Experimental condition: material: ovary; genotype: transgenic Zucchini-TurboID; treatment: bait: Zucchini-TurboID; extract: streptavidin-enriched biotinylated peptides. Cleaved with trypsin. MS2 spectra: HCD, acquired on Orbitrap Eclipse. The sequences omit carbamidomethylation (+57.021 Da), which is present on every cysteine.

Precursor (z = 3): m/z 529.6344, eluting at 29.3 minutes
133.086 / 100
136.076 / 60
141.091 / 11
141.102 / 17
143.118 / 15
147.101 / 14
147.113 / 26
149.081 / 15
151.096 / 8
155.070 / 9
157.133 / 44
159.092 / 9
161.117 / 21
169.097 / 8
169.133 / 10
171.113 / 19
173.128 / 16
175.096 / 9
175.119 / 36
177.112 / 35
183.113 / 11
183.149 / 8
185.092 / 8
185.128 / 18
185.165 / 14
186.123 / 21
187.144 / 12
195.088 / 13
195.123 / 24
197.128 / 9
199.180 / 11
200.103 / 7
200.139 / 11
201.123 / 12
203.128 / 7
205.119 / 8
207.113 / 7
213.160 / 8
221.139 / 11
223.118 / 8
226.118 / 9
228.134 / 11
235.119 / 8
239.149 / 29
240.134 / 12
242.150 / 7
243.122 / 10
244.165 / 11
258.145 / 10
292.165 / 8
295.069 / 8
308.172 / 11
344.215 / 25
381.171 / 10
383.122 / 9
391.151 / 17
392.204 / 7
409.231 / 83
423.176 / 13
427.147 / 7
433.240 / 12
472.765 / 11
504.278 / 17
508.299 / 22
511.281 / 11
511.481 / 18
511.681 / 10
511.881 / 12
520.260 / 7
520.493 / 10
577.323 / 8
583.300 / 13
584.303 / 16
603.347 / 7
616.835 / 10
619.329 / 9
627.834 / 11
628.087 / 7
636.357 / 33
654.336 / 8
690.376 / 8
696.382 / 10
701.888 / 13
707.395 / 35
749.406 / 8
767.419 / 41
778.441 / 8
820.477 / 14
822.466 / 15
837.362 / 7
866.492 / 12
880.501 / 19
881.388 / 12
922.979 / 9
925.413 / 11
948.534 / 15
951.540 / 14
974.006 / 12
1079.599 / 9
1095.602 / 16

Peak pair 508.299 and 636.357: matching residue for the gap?
The observed gap, 128.058, agrees with the residue mass of glutamine (Q), 128.059.

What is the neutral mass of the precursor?
It is 1585.881 Da, since (m/z − 1.00728) × 3 gives that value.

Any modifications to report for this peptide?
No modifications to list.

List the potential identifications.
#1 ALIGHFQIAQVPHR	99%

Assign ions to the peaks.
a2	157.133
y1	175.119
b2	185.128
y3^2	205.119
internal-IGH	308.172
y3-NH3	392.204
y3	409.231
y4	508.299
y10^2	616.835
y5-NH3	619.329
y5	636.357
y12^2	701.888
y6	707.395
b7-H2O	749.406
b7	767.419
y7	820.477
b8	880.501
y8	948.534
b9	951.540
b10	1079.599
y9	1095.602